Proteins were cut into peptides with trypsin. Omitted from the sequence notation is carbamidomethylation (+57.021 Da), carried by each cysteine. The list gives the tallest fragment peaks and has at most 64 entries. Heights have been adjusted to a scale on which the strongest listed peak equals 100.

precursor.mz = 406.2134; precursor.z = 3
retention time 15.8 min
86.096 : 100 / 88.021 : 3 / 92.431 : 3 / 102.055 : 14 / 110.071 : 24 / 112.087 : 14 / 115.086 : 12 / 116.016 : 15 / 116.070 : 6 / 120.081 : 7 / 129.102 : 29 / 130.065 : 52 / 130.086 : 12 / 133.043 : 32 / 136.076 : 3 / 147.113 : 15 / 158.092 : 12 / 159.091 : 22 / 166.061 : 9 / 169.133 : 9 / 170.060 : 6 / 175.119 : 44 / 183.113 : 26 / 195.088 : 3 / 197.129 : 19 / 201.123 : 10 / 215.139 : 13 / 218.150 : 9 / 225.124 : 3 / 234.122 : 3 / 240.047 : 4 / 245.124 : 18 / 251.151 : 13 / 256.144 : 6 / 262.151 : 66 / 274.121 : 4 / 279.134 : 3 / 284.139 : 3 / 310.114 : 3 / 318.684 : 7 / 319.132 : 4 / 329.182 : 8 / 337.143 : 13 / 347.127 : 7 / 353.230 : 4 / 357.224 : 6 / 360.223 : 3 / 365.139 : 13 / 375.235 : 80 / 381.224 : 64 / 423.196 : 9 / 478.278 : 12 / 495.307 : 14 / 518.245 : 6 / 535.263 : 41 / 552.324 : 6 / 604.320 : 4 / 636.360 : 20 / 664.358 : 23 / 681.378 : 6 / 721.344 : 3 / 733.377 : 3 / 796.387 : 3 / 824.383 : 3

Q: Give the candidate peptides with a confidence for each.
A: ELRPWCISR - 0.99

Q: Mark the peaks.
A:
86.096  imm(L/I)
102.055  a1+
112.087  imm(R-NH3)
133.043  imm(C(cam))
158.092  y1-NH3+
159.091  imm(W)
175.119  y1+
183.113  int. IS-H2O
201.123  int. IS
215.139  a2+
225.124  b2-H2O+
245.124  y2-NH3+
256.144  int. PW-CO
262.151  y2+
274.121  int. CI
284.139  int. PW
357.224  y3-H2O+
375.235  y3+
381.224  b3-H2O+
478.278  b4-H2O+
535.263  y4+
664.358  b5-H2O+
721.344  y5+
824.383  b6-H2O+

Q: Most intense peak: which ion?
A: The peak at m/z 86.096 belongs to imm(L/I), i.e. the immonium ion of leucine or isoleucine.

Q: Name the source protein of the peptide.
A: Valine--tRNA ligase (valS, P56000, Helicobacter pylori), residues 401 to 409.

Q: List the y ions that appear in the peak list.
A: y1, y2, y3, y4 and y5.